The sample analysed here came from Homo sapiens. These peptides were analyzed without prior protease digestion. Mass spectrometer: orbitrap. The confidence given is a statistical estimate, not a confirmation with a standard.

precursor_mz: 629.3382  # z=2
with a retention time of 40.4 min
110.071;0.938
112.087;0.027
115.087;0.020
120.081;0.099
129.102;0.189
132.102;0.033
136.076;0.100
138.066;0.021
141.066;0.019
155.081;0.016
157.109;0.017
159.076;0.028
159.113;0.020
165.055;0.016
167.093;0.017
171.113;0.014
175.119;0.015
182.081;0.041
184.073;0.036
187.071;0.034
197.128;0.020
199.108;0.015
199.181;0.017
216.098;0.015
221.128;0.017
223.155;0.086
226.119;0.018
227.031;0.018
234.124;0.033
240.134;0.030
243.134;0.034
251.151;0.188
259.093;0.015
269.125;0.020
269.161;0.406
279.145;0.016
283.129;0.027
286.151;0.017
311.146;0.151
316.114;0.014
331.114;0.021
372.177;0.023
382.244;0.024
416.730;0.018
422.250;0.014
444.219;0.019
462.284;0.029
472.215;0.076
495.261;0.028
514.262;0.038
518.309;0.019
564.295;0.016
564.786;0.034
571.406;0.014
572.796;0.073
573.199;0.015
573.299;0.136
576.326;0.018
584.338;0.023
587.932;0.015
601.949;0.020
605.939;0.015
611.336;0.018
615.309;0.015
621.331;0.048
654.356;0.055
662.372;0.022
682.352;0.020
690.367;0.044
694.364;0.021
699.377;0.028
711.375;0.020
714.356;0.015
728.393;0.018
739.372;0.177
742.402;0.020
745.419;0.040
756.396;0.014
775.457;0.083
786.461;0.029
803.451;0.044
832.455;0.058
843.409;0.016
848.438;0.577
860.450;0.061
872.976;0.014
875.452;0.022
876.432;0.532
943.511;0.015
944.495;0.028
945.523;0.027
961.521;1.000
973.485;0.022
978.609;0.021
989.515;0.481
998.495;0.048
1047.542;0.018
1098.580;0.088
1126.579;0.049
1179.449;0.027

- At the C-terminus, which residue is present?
  L/I (leucine or isoleucine).

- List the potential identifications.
    GEERPIGHLHL	99%

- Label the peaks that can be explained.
  132.102: y1, 269.161: y2, 382.244: y3, 576.326: y5, 786.461: y7, 187.071: b2, 316.114: b3, 472.215: b4, 682.352: b6, 739.372: b7, 876.432: b8, 989.515: b9, 495.261: b9²⁺, 1126.579: b10, 251.151: y2-H2O, 159.076: a2, 444.219: a4, 654.356: a6, 711.375: a7, 848.438: a8, 961.521: a9, 1098.580: a10, 518.309: internal-PIGHL, 110.071: H immonium, 112.087: R-NH3 immonium

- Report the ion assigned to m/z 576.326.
  The peak at m/z 576.326 is y5: the last 5 residues (GHLHL), charge 1+.

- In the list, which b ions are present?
  b2, b3, b4, b6, b7, b8, b9 and b10.

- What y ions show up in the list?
  y1, y2, y3, y5 and y7.

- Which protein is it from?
  Chondroitin sulfate synthase 2 (CHPF, Q8IZ52), residues 169 to 179.